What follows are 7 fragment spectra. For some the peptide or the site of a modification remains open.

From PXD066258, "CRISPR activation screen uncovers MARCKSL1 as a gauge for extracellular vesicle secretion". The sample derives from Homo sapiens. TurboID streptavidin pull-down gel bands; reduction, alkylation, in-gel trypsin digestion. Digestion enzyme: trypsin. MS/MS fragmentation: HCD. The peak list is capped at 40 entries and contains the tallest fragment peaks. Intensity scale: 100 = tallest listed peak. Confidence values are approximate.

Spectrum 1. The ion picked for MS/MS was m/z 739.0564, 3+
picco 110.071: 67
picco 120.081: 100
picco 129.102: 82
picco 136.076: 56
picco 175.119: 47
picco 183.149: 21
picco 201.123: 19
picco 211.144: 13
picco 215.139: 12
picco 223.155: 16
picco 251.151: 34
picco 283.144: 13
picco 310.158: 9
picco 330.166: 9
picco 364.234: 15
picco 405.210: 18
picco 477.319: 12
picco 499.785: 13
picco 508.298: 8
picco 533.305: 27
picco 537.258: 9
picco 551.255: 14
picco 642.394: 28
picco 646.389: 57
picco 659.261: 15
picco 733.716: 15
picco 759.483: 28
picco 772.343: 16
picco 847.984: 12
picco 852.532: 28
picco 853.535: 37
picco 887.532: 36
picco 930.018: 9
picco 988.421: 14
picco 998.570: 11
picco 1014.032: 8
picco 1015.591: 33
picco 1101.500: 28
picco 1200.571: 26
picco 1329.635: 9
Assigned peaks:
m/z 175.119: y1
m/z 405.210: y3
m/z 533.305: y4
m/z 646.389: y5
m/z 887.532: y7
m/z 1015.591: y8
m/z 508.298: y8++
m/z 659.261: b5
m/z 772.343: b6
m/z 988.421: b8
m/z 1101.500: b9
m/z 551.255: b9++
m/z 1200.571: b10
m/z 998.570: y8-NH3
m/z 499.785: y8-NH3++
m/z 201.123: LS internal
m/z 223.155: HL-CO internal
m/z 251.151: HL internal
m/z 330.166: LSE internal
m/z 110.071: Imm-H
m/z 136.076: Imm-Y
ID: C(+39.99)KSYHLSELVQQILKTER (70%)

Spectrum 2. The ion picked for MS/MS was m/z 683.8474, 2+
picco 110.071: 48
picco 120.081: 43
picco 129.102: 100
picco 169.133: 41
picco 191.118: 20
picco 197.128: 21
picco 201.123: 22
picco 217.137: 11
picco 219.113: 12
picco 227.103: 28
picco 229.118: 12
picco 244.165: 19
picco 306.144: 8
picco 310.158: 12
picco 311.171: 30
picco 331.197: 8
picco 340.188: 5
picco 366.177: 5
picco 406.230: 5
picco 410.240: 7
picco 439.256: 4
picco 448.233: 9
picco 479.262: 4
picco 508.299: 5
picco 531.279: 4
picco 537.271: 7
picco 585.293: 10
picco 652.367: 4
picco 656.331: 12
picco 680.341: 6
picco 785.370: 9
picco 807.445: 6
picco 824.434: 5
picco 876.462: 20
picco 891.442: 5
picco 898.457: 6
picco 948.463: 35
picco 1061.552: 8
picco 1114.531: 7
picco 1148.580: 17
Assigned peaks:
m/z 406.230: y4
m/z 537.271: y5
m/z 891.442: y6
m/z 948.463: y7
m/z 1061.552: y8
m/z 531.279: y8++
m/z 1148.580: y9
m/z 219.113: b2
m/z 306.144: b3
m/z 129.102: y1-H2O
m/z 201.123: y2-NH3
m/z 191.118: a2
m/z 120.081: Imm-F
ID: AFSIGK(+226.08)MSTAK (90%)
Calculated monoisotopic mass: 1365.6785 Da
Source protein: U2 snRNP-associated SURP motif-containing protein (U2SURP, O15042)

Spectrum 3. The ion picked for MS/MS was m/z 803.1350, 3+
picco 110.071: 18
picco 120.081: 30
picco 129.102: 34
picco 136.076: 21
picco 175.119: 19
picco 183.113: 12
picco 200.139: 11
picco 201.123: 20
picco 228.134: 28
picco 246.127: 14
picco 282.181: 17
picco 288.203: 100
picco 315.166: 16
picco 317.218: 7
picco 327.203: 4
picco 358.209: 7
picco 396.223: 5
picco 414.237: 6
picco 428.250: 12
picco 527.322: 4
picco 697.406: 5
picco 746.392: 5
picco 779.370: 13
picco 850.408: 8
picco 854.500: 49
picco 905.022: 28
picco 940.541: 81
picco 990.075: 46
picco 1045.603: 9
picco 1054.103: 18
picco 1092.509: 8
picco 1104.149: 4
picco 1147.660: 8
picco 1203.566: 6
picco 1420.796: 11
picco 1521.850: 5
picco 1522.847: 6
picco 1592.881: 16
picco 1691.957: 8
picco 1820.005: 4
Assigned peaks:
m/z 175.119: y1
m/z 288.203: y2
m/z 854.500: y15++
m/z 905.022: y16++
m/z 940.541: y17++
m/z 990.075: y18++
m/z 1054.103: y19++
m/z 201.123: b2
m/z 428.250: b4
m/z 527.322: b5
m/z 183.113: b2-H2O
m/z 282.181: b3-H2O
m/z 200.139: VQ-CO internal
m/z 228.134: VQ internal
m/z 315.166: SVQ internal
m/z 327.203: VQV internal
m/z 396.223: PALN internal
m/z 414.237: SVQV internal
m/z 120.081: Imm-F
ID: ISVQVATPALNLSVRFPIPDLR isolated at M+1 (90%)
Calculated monoisotopic mass: 2405.3795 Da
Source protein: Autophagy-related protein 2 homolog B (ATG2B, Q96BY7)

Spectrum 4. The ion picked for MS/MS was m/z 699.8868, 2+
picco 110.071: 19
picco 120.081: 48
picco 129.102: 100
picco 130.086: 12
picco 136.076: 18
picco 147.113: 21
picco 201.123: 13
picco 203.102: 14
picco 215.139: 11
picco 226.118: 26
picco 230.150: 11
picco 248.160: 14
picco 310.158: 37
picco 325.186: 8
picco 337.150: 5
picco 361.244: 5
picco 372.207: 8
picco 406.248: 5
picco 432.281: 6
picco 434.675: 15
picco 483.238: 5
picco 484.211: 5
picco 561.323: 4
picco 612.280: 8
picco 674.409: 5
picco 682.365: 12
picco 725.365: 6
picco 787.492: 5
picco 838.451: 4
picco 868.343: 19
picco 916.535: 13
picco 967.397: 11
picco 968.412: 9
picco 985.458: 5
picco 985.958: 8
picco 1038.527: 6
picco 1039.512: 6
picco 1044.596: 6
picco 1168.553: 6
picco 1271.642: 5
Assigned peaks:
m/z 147.113: y1
m/z 248.160: y2
m/z 361.244: y3
m/z 432.281: y4
m/z 561.323: y5
m/z 674.409: y6
m/z 787.492: y7
m/z 916.535: y8
m/z 1044.596: y9
m/z 483.238: b2
m/z 612.280: b3
m/z 725.365: b4
m/z 838.451: b5
m/z 1038.527: b7
m/z 129.102: y1-H2O
m/z 130.086: y1-NH3
m/z 230.150: y2-H2O
ID: K(+226.08)QELLEALTK (90%)
Calculated monoisotopic mass: 1397.7588 Da
Source protein: X-ray repair cross-complementing protein 6 (XRCC6, P12956)

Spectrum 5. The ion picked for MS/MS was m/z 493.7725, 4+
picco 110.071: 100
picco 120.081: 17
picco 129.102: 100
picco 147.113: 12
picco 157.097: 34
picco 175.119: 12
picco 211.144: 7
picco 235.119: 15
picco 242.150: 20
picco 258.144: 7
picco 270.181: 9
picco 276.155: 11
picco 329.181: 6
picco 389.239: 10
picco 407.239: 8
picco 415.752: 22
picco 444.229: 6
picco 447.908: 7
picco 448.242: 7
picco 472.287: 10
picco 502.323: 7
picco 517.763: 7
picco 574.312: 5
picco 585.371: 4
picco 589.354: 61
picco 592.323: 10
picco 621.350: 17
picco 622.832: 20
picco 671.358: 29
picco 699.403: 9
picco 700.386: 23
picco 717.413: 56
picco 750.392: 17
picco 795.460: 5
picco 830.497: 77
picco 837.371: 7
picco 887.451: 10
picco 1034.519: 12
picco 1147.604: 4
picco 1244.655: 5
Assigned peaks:
m/z 175.119: y1
m/z 472.287: y4
m/z 585.371: y5
m/z 837.371: b7
m/z 750.392: b13++
m/z 110.071: Imm-H
ID: SYRVSEDLVSIHLPLSR isolated at M+1 (70%)

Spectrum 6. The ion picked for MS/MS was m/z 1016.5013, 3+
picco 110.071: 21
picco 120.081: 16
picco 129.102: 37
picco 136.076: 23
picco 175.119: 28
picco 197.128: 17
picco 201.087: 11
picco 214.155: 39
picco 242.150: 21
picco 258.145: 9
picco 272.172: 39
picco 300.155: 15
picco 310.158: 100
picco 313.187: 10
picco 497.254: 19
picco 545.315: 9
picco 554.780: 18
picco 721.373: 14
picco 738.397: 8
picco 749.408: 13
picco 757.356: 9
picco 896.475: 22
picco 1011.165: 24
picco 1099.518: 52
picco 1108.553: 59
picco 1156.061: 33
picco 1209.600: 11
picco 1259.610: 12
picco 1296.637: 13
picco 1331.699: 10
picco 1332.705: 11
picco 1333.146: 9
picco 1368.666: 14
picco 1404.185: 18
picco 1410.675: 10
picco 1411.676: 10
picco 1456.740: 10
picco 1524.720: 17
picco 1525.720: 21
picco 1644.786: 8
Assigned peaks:
m/z 175.119: y1
m/z 545.315: y5
m/z 749.408: y7
m/z 896.475: y8
m/z 1108.553: y10
m/z 554.780: y10++
m/z 1209.600: y11
m/z 1296.637: y12
m/z 1410.675: y13
m/z 1524.720: y14
m/z 242.150: b2
m/z 313.187: b3
m/z 738.397: b5
m/z 721.373: b5-NH3
m/z 214.155: a2
m/z 497.254: AAK(+226.08) internal
m/z 120.081: Imm-F
m/z 1411.676: y13 M+1
m/z 1525.720: y14 M+1
ID: QIAAK(+226.08)IGGDAATTVNNSTPDFGFGGQKR (40%)

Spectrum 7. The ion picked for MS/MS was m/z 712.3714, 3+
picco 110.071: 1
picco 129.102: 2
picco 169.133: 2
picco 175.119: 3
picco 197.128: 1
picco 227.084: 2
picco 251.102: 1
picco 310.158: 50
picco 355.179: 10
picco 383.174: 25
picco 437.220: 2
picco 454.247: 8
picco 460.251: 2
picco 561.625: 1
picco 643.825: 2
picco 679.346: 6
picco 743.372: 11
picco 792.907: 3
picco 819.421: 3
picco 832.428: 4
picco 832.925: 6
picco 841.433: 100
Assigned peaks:
m/z 175.119: y1
m/z 460.251: y4
m/z 643.825: y13++
m/z 679.346: y14++
m/z 743.372: y16++
m/z 792.907: y17++
m/z 841.433: y18++
m/z 454.247: b2
m/z 832.925: y18-NH3++
m/z 437.220: b2-NH3
m/z 169.133: PV-CO internal
m/z 197.128: PV internal
ID: VK(+226.08)PVGAAGGSSTPSPRPSTR (40%)